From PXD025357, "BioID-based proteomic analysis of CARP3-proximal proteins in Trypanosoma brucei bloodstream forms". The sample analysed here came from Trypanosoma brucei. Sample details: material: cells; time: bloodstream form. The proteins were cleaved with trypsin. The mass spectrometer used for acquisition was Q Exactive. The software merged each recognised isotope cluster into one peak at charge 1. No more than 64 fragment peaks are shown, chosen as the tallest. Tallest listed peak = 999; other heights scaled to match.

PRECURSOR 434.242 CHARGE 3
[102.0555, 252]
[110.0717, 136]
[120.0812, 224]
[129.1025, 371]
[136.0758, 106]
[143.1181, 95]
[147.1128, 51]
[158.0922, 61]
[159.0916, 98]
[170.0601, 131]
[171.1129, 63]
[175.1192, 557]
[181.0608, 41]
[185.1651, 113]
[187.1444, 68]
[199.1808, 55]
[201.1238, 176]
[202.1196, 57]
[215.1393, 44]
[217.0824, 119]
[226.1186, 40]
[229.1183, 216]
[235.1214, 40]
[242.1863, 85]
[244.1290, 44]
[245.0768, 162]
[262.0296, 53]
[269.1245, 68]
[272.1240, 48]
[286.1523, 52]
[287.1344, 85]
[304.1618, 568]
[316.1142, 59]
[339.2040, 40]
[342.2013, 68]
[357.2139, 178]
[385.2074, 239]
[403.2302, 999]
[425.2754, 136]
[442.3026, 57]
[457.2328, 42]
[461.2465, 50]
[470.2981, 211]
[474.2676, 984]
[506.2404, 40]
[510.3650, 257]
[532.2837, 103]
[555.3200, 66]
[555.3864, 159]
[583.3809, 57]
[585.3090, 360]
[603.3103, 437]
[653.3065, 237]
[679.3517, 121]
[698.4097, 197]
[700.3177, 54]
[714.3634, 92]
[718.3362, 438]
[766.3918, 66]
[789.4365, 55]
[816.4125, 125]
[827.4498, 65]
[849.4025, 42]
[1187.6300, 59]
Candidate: LKDLLDEAVER - 99%
Modified residues: none
Monoisotopic mass: 1299.7034 Da
Share of listed intensity explained: 64%
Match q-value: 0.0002
Observed mass: 1299.704 Da
Residues whose order the peaks leave open: none
What each peak is: 102.0555 is imm(E) | 143.1181 is int(AV-CO) | 158.0922 is y1-NH3 | 171.1129 is int(AV) | 175.1192 is y1 | 201.1238 is int(DL-CO) | 202.1196 is y3^2+ | 217.0824 is int(DE-CO) | 229.1183 is int(DL) | 242.1863 is b2 | 244.1290 is int(KD) | 245.0768 is int(DE) | 286.1523 is y2-H2O | 287.1344 is y2-NH3 | 304.1618 is y2 | 316.1142 is int(DEA) | 339.2040 is b3-H2O | 342.2013 is int(DLL) | 357.2139 is b3 | 403.2302 is y3 | 442.3026 is a4 | 457.2328 is int(DLLD) | 470.2981 is b4 | 474.2676 is y4 | 555.3864 is a5 | 583.3809 is b5 | 603.3103 is y5 | 698.4097 is b6 | 718.3362 is y6 | 827.4498 is b7 | 1187.6300 is y10